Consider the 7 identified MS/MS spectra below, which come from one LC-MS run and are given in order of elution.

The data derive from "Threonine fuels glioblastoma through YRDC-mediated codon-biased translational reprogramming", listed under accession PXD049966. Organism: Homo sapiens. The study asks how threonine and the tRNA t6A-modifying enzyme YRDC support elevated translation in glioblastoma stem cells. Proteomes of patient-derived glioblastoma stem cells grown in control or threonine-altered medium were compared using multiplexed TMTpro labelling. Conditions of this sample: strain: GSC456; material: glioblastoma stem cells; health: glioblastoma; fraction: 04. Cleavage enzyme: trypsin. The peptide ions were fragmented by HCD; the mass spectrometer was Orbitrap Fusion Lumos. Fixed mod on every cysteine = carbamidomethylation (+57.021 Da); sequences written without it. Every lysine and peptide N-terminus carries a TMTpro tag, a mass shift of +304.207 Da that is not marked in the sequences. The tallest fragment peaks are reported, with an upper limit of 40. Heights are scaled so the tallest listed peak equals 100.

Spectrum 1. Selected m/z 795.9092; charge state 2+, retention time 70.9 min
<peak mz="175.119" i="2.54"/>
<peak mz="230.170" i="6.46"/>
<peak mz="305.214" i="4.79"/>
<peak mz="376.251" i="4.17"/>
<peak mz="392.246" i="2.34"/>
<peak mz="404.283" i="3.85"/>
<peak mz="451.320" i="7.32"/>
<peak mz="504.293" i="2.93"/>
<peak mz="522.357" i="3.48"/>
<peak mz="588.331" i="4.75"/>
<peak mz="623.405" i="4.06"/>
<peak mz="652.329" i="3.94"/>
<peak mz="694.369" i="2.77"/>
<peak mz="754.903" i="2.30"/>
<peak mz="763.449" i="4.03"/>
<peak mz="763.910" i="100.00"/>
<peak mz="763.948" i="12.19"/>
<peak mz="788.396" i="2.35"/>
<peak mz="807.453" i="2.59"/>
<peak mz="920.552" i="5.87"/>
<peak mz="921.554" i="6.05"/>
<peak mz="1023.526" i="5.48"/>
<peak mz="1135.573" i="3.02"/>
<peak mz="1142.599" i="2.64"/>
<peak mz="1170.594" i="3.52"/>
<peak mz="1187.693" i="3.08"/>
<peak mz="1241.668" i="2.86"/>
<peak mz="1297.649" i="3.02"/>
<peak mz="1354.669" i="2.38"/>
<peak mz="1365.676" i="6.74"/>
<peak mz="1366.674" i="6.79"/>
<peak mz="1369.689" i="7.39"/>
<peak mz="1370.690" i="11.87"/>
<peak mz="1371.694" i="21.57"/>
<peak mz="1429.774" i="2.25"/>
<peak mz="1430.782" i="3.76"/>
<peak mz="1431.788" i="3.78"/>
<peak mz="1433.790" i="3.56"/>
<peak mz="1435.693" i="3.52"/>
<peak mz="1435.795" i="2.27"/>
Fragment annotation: 175.119 y1+, 392.246 b1+, 694.369 b4+, 807.453 b5+, 1023.526 b7+, 1170.594 b8+, 504.293 y4-CH4SO+, 1135.573 y10-CH4SO+, 1142.599 a8+, 763.910 p-CH4SO++, 305.214 tag ion
Peptide call: SSTNLSEFVM(ox)R (high, 90%)
Mass error: -0.3 ppm | Species: Homo sapiens

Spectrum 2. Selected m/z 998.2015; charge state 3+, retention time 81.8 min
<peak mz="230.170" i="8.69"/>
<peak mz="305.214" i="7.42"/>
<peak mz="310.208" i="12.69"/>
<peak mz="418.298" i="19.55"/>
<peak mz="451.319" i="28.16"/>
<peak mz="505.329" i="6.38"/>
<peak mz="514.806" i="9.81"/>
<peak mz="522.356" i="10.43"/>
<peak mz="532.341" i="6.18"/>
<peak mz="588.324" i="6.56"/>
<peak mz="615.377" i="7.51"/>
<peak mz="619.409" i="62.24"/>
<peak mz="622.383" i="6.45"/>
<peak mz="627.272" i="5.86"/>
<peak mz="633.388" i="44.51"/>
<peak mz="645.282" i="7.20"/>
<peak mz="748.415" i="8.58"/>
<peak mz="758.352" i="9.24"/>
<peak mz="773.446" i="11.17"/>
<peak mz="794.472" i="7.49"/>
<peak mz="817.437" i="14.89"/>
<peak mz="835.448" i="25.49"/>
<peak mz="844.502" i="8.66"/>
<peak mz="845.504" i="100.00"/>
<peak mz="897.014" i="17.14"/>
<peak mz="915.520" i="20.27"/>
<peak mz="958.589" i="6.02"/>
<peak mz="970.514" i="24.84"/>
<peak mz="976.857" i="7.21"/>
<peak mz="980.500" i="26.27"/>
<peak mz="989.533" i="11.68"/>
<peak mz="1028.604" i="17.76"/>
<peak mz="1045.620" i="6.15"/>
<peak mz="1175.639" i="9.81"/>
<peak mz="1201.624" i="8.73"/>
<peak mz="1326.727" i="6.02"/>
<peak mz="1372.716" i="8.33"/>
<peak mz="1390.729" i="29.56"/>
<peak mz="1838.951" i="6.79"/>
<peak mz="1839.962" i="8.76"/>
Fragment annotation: 451.319 y1+, 522.356 y2+, 619.409 y3+, 310.208 y3++, 845.504 y5+, 958.589 y6+, 1045.620 y7+, 418.298 b1+, 505.329 b2+, 633.388 b3+, 915.520 b6+, 1028.604 b7+, 1175.639 b8+, 1390.729 b10+, 615.377 b3-H2O+, 1326.727 b10-CH4SO+, 1372.716 b10-H2O+, 305.214 tag ion
Peptide call: LSQPGQLM(ox)SQPSTASNSLPEPAK (very high, 99%)
Mass error: -0.2 ppm | Species: Homo sapiens

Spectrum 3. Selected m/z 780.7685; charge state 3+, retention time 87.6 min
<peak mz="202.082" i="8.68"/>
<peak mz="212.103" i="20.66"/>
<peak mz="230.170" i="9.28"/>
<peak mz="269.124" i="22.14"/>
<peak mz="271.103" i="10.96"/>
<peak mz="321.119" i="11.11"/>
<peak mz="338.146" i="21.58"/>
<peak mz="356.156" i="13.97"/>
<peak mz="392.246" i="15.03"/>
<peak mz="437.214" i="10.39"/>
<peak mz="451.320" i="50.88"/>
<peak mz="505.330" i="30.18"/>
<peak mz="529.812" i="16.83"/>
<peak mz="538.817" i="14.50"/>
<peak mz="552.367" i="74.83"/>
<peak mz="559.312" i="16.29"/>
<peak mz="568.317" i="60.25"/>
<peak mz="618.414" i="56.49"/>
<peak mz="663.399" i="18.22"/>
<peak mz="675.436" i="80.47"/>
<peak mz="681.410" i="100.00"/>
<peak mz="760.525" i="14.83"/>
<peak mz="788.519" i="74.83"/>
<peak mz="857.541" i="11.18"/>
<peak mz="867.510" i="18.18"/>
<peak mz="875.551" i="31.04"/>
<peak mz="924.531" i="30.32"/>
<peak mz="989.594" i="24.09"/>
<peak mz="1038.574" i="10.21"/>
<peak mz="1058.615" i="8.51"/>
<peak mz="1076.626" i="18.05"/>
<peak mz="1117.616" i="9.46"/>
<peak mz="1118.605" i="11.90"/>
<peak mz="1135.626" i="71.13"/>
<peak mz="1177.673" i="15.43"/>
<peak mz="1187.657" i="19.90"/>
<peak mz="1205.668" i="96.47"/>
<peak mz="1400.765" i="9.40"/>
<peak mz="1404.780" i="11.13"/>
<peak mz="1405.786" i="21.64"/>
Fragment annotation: 451.320 y1+, 552.367 y2+, 681.410 y3+, 867.510 y5+, 924.531 y6+, 1038.574 y7+, 1135.626 y8+, 568.317 y8++, 392.246 b1+, 505.330 b2+, 618.414 b3+, 675.436 b4+, 788.519 b5+, 875.551 b6+, 989.594 b7+, 1076.626 b8+, 1205.668 b9+, 663.399 y3-H2O+, 1117.616 y8-H2O+, 1118.605 y8-NH3+, 559.312 y8-H2O++, 857.541 b6-H2O+, 1058.615 b8-H2O+, 1187.657 b9-H2O+, 760.525 a5+, 1177.673 a9+, 202.082 int(SN), 212.103 int(PN), 269.124 int(PNG), 356.156 int(PNGS)
Peptide call: SLLGLSNSEPNGSVETK (very high, 99%)
Mass error: +0.3 ppm | Species: Homo sapiens

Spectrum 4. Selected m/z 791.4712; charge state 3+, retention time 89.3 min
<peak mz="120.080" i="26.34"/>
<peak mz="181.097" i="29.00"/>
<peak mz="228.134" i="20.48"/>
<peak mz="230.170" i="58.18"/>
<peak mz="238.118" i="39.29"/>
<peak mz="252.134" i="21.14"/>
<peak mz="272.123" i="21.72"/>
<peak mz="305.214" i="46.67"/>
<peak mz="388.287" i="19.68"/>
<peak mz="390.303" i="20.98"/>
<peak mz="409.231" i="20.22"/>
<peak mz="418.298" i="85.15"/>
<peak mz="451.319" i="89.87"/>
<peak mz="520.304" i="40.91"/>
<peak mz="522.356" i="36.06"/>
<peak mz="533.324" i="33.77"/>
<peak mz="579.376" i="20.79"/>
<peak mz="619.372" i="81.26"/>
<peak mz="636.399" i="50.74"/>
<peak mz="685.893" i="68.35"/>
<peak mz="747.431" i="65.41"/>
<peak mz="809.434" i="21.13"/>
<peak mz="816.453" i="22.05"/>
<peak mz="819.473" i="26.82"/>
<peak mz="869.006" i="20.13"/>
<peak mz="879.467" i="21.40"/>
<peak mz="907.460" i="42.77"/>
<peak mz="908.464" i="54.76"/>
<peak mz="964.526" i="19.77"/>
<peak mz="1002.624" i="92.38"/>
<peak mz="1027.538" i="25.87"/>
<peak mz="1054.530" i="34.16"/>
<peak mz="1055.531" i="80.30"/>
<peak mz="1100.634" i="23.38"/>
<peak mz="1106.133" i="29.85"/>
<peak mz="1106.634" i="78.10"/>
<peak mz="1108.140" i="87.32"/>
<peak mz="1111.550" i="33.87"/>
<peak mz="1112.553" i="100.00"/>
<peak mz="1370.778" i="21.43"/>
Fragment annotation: 451.319 y1+, 522.356 y2+, 636.399 y3+, 1002.624 y7+, 418.298 b1+, 533.324 b2+, 809.434 b4+, 1370.778 b6+, 685.893 b6++, 819.473 b9++, 869.006 b10++, 619.372 y3-NH3+, 390.303 a1+, 120.080 imm F, 305.214 tag ion
Peptide call: IDFEKEPLGVNAK (very high, 99%)
Mass error: -0.6 ppm | Species: Homo sapiens

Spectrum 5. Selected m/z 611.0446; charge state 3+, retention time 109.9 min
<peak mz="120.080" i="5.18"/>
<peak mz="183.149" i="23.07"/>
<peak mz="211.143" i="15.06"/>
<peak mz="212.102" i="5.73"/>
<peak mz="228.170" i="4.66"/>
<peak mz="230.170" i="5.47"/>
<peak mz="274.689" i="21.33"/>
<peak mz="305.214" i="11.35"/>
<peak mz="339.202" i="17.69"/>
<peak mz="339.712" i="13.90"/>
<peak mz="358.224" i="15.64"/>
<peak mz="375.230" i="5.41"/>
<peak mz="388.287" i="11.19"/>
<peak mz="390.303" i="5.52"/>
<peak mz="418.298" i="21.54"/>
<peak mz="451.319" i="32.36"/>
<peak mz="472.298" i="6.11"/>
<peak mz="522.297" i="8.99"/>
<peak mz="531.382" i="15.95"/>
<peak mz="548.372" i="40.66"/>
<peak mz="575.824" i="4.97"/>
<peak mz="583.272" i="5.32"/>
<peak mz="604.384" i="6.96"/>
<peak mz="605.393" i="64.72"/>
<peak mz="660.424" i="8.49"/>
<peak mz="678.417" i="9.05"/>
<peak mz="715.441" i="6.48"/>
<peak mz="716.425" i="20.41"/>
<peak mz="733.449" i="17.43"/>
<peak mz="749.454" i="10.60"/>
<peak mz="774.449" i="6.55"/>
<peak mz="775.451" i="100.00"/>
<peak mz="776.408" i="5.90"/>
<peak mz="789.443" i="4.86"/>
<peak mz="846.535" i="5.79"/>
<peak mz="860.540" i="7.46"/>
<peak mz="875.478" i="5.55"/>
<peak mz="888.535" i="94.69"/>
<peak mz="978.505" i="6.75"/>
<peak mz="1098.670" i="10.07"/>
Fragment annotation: 451.319 y1+, 548.372 y2+, 274.689 y2++, 605.393 y3+, 733.449 y4+, 846.535 y5+, 472.298 y6++, 418.298 b1+, 531.382 b2+, 660.424 b3+, 775.451 b4+, 888.535 b5+, 1098.670 b7+, 715.441 y4-H2O+, 716.425 y4-NH3+, 390.303 a1+, 860.540 a5+, 183.149 int(LP-CO), 211.143 int(LP), 339.202 int(PIQ), 305.214 tag ion
Peptide call: ILEDLPIQGPK (very high, 99%)
Mass error: +0.4 ppm | Species: Homo sapiens

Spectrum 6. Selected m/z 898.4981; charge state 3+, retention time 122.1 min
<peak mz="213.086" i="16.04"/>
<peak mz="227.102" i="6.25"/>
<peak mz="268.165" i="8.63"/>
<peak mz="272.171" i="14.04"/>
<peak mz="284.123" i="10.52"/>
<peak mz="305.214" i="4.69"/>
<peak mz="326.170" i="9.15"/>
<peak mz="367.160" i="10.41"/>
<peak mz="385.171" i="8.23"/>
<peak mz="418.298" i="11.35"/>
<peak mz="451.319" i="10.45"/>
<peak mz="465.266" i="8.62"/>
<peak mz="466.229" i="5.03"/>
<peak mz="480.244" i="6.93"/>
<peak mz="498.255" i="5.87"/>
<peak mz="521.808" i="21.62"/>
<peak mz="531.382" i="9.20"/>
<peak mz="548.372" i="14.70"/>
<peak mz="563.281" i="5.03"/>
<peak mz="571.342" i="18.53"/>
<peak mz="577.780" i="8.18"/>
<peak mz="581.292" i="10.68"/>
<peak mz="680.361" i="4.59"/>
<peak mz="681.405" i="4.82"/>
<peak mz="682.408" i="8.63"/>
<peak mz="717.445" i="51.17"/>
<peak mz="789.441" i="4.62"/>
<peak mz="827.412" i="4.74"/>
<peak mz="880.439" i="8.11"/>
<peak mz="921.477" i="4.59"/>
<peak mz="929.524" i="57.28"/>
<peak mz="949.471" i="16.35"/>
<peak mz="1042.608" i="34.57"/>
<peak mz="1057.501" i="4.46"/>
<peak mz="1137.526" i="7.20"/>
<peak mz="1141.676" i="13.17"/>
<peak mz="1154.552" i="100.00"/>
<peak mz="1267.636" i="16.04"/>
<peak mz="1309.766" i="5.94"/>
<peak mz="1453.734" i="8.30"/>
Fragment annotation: 272.171 y2+, 1057.501 y9+, 1154.552 y10+, 577.780 y10++, 1267.636 y11+, 1453.734 y13+, 418.298 b1+, 531.382 b2+, 717.445 b4+, 929.524 b6+, 1042.608 b7+, 1141.676 b8+, 1137.526 y10-NH3+, 1309.766 b10-H2O+, 213.086 int(PD), 227.102 int(EP), 284.123 int(GEP), 326.170 int(PDL), 305.214 tag ion
Peptide call: LIGEPDLVVSVIPNNSNENIPR (very high, 99%)
Mass error: +0.2 ppm | Species: Homo sapiens

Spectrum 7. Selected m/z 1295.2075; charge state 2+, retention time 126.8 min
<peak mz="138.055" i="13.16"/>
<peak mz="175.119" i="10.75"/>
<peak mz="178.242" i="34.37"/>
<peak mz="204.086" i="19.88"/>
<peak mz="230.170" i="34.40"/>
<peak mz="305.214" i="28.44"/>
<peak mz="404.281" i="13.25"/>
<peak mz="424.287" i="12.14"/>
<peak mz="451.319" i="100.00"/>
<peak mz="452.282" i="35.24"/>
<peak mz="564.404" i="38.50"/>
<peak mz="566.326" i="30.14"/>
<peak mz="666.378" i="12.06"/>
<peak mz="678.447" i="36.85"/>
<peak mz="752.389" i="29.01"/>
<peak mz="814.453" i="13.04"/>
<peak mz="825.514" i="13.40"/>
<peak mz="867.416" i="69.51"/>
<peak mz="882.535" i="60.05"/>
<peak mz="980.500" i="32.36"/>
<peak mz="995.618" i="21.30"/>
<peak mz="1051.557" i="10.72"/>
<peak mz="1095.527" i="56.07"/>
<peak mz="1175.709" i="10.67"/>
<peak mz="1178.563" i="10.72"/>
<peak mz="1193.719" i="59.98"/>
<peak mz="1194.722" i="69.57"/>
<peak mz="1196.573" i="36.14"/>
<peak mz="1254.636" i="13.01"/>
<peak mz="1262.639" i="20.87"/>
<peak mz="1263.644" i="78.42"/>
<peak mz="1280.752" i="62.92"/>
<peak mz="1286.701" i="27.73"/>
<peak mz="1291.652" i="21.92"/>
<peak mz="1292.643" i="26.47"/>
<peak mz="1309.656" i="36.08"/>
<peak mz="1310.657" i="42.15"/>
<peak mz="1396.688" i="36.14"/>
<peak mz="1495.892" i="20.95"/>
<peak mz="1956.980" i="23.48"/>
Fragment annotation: 451.319 y1+, 564.404 y2+, 678.447 y3+, 825.514 y4+, 882.535 y5+, 995.618 y6+, 1193.719 y8+, 1280.752 y9+, 452.282 b1+, 566.326 b2+, 752.389 b4+, 867.416 b5+, 980.500 b6+, 1095.527 b7+, 1196.573 b8+, 1309.656 b9+, 1396.688 b10+, 1175.709 y8-H2O+, 1178.563 b8-H2O+, 1291.652 b9-H2O+, 424.287 a1+, 1286.701 p-NH3++, 305.214 tag ion, 1194.722 y8+ 13C, 1310.657 b9+ 13C
Peptide call: FNGEDIDTISPTLGFNIK (very high, 99%)
Mass error: +0.8 ppm | Species: Homo sapiens